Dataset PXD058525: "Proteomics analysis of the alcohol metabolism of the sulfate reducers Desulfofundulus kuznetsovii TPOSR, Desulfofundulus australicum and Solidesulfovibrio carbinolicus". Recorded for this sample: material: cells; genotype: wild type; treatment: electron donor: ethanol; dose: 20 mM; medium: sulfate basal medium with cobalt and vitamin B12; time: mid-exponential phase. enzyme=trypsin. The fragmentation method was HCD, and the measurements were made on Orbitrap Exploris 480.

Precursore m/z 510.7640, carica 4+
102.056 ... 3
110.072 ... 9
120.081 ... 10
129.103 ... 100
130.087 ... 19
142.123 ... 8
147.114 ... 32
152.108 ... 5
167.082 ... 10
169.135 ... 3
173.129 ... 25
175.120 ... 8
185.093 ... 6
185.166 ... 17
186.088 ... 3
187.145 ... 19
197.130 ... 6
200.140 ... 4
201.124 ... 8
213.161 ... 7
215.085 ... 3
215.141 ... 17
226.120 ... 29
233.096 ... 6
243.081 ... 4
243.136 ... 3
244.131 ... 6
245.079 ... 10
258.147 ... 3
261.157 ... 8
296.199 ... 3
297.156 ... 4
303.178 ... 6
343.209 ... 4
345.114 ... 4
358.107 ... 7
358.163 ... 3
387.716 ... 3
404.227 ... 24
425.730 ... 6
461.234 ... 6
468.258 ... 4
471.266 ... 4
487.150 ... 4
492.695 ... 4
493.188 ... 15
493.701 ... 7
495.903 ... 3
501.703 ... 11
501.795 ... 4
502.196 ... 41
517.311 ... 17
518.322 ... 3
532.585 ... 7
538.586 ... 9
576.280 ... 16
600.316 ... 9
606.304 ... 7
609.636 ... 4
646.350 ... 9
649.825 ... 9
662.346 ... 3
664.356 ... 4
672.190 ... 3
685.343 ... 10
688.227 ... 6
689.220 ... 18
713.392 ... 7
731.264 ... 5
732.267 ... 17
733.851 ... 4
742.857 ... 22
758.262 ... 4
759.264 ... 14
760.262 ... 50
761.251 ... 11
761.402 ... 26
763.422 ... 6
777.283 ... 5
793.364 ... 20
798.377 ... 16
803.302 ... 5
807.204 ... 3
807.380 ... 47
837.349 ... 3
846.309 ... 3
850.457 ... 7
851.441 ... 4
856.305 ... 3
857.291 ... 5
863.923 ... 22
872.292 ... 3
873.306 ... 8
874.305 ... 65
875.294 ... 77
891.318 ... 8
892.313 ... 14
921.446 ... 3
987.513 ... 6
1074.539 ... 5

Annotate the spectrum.
175.120 (y1 +R), 343.209 (y3 +PA), 471.266 (y4 +Q), 600.316 (y5 +E), 713.392 (y6 +L), 850.457 (y7 +H), 425.730 (y7^2+), 987.513 (y8 +H), 1074.539 (y9 +S), 606.304 (y10^2+ +H), 649.825 (y11^2+ +S), 685.343 (y12^2+ +A), 742.857 (y13^2+ +D), 807.380 (y14^2+ +E), 538.586 (y14^3+), 863.923 (y15^2+ +I), 576.280 (y15^3+), 215.141 (b2 +LT), 733.851 (y13-H2O^2+), 798.377 (y14-H2O^2+), 197.130 (b2-H2O), 296.199 (b3-H2O), 187.145 (a2), 297.156 (int QPA), 358.163 (int IED), 102.056 (immonium E), 110.072 (immonium H)

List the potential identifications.
LTVIEDASHSHHLEQPAR
Probability: 99%

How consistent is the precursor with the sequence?
The calculated m/z is 510.7619, so the error is +4.1 ppm.

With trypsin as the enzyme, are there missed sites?
Zero.

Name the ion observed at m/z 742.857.
At m/z 742.857 the ion is y13^2+, which denotes the last 13 residues (DASHSHHLEQPAR), charge 2+.

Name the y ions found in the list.
y1, y3, y4, y5, y6, y7, y8, y9, y10, y11, y12, y13, y14 and y15.